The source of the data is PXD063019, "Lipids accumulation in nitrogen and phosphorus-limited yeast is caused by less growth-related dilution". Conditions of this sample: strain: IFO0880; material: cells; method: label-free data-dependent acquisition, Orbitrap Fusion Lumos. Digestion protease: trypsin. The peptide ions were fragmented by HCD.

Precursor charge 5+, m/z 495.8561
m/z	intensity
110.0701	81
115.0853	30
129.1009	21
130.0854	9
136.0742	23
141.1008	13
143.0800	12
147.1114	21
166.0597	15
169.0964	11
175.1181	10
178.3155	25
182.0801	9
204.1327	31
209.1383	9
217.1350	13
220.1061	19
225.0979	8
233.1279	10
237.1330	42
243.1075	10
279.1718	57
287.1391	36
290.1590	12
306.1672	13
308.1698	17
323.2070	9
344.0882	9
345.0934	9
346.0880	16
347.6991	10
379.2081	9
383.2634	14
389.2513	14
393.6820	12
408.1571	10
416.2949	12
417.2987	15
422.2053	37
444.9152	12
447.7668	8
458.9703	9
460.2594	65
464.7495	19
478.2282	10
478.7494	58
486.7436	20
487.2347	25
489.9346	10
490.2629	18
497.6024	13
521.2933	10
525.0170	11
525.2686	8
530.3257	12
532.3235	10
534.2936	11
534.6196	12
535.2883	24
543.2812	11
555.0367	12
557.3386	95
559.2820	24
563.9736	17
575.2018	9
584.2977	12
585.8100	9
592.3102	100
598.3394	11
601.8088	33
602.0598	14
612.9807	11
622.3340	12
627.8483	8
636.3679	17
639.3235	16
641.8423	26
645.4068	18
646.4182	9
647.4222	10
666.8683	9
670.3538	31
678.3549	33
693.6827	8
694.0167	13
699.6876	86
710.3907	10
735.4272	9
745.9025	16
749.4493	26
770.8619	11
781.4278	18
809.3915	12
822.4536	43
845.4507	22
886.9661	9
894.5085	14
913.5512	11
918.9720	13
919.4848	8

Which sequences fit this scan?
AAVHPYM[+15.9949]AQASHSTLLSHPALTR (99%)

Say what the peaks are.
110.0701 -> imm H; 115.0853 -> a2; 136.0742 -> imm Y; 143.0800 -> b2; 175.1181 -> y1; 279.1718 -> y5^2+; 308.1698 -> internal AVH; 347.6991 -> y6^2+; 379.2081 -> b4; 389.2513 -> y3; 393.6820 -> b7^2+; 408.1571 -> internal PYM[+15.9949]; 444.9152 -> y12^3+; 447.7668 -> y8^2+; 497.6024 -> y14^3+; 557.3386 -> y5; 563.9736 -> y16^3+; 598.3394 -> y11^2+; 612.9807 -> y17^3+; 639.3235 -> b6; 666.8683 -> y12^2+; 699.6876 -> y19^3+; 710.3907 -> y13^2+; 745.9025 -> y14^2+; 781.4278 -> y7; 845.4507 -> y16^2+; 886.9661 -> y17-64^2+; 894.5085 -> y8; 918.9720 -> y17^2+

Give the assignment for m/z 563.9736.
m/z 563.9736 represents y16^3+, namely the last 16 residues (AQASHSTLLSHPALTR), charge 3+.

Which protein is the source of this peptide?
tRNA binding protein (Rt10032_c03g1340, A0A511KAC0, Rhodotorula toruloides), residues 127 to 149 (shared; other genes: 2).

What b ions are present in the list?
b2, b4, b6 and b7.